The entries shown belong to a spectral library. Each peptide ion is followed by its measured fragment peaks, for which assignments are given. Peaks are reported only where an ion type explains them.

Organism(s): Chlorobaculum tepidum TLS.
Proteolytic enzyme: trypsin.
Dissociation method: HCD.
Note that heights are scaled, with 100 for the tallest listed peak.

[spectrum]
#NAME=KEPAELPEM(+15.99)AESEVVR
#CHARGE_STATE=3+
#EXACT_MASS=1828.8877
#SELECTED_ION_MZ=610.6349
#m/z	Rel. Int. %	assignment
240.135	28	b_2-H2O
258.145	21	b_2
274.186	13	y_2
298.140	56	internal EPA
373.256	26	y_3
374.138	40	internal PEM(+15.99)
411.224	51	internal PAEL
502.299	19	y_4
549.775	21	y_10-CH4SO(2+)
555.278	32	b_5
581.773	21	y_10(2+)
589.330	91	y_5
668.363	93	b_6
718.372	66	y_6
789.410	100	y_7
872.444	43	y_8-CH4SO
894.454	40	b_8
936.445	23	y_8
1001.490	34	y_9-CH4SO
1065.486	20	y_9
1098.544	26	y_10-CH4SO
1162.537	16	y_10
Certainty: firm

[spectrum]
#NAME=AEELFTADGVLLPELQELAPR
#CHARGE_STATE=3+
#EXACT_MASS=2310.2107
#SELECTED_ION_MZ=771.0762
#m/z	Rel. Int. %	assignment
199.107	9	internal PE-CO
201.087	11	b_2
227.102	13	internal PE
242.149	3	internal LQ
243.133	4	internal EL
255.145	4	y_2-NH3
272.124	5	internal DGV
272.172	12	y_2
330.129	10	b_3
340.186	4	internal LPE
343.208	12	y_3
371.193	5	internal ELQ
443.212	4	b_4
456.292	6	y_4
526.790	17	y_9(2+)
585.335	10	y_5
713.394	13	y_6
826.478	22	y_7
955.519	14	y_8
1015.474	4	b_10-H2O
1052.572	100	y_9
1165.654	10	y_10
1278.740	7	y_11
Certainty: firm

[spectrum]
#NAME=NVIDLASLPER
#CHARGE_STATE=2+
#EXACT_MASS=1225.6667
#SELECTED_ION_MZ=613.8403
#m/z	Rel. Int. %	assignment
185.129	5	internal LA
186.124	100	a_2
214.119	49	b_2
227.103	4	internal PE
229.118	4	internal ID
292.166	4	y_5-H2O(2+)
327.203	9	b_3
384.188	16	y_3-NH3
401.215	19	y_3
442.229	7	b_4
514.298	5	y_4
601.332	29	y_5
605.323	7	precursor-NH3(2+)
672.369	42	y_6
785.454	40	y_7
900.481	82	y_8
995.559	5	y_9-H2O
1013.566	87	y_9
Certainty: firm

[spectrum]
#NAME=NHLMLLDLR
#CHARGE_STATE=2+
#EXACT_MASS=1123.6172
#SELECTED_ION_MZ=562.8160
#m/z	Rel. Int. %	assignment
217.136	3	internal LM-CO
223.155	5	internal HL-CO
224.114	6	a_2
229.118	3	internal LD
235.082	42	b_2-NH3
245.131	3	internal LM
251.150	6	internal HL
252.109	72	b_2
271.176	5	y_2-NH3
288.203	100	y_2
342.201	3	internal LLD
347.183	6	b_3-H2O
348.166	8	b_3-NH3
358.214	2	internal LML
365.193	30	b_3
386.203	2	y_3-NH3
403.230	3	y_3
479.207	4	b_4-NH3
496.232	5	b_4
505.794	3	y_8(2+)
516.313	6	y_4
554.303	4	precursor-NH3(2+)
592.292	2	b_5-NH3
609.316	4	b_5
629.398	14	y_5
760.438	50	y_6
837.430	5	b_7
873.522	46	y_7
Certainty: firm

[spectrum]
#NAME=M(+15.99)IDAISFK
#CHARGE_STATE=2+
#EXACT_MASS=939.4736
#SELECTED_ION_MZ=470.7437
#m/z	Rel. Int. %	assignment
197.128	63	b_2-CH4SO
233.131	100	a_2
294.181	40	y_2
300.155	20	internal IDA
312.154	10	b_3-CH4SO
376.153	11	b_3
381.213	90	y_3
383.192	28	b_4-CH4SO
438.744	35	precursor-CH4SO(2+)
447.190	9	b_4
494.296	17	y_4
565.333	34	y_5
680.360	79	y_6
793.444	12	y_7
Certainty: firm